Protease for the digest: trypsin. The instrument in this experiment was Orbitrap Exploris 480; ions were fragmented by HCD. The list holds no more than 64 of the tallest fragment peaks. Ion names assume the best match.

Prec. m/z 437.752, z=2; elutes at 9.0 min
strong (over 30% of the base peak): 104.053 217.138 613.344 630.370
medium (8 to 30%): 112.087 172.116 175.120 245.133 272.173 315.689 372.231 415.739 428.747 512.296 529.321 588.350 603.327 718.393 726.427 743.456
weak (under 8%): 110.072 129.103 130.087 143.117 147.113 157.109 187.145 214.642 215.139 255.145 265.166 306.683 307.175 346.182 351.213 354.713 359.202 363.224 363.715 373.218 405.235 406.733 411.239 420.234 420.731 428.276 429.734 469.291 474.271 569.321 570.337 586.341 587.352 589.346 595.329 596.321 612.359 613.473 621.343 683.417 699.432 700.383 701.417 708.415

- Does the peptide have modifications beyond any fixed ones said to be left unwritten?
  Modifications to report: none.

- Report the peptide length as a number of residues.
  7 amino acid residues.

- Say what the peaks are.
  y1 (175.120) | y2 (272.173) | y3 (428.276) | y4 (529.321) | y4++ (265.166) | y5 (630.370) | y5++ (315.689) | y6 (743.456) | y6++ (372.231) | b2 (245.133) | b3 (346.182) | b5 (603.327) | b6 (700.383) | y1-H2O (157.109) | y2-NH3 (255.145) | y4-NH3 (512.296) | y5-H2O (612.359) | y5-NH3 (613.344) | y5-H2O++ (306.683) | y5-NH3++ (307.175) | y6-NH3 (726.427) | y6-H2O++ (363.224) | y6-NH3++ (363.715) | a2 (217.138) | precursor-H2O++ (428.747) | LT-CO internal (187.145) | LT internal (215.139) | imm. M (104.053) | imm. R-NH3 (112.087)

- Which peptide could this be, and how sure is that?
  MLTTRPR
Certainty: 99%

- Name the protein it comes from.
  Histidine--tRNA ligase (hisS, A0A6N7IQ27, Desulfofundulus thermobenzoicus), residues 1 to 7 (other genes whose proteins hold it: 1).

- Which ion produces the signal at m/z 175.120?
  Peak m/z 175.120 -> y1: the last residue (R), charge 1+.

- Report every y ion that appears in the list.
  y1, y2, y3, y4, y5 and y6.

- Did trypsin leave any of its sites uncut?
  Zero.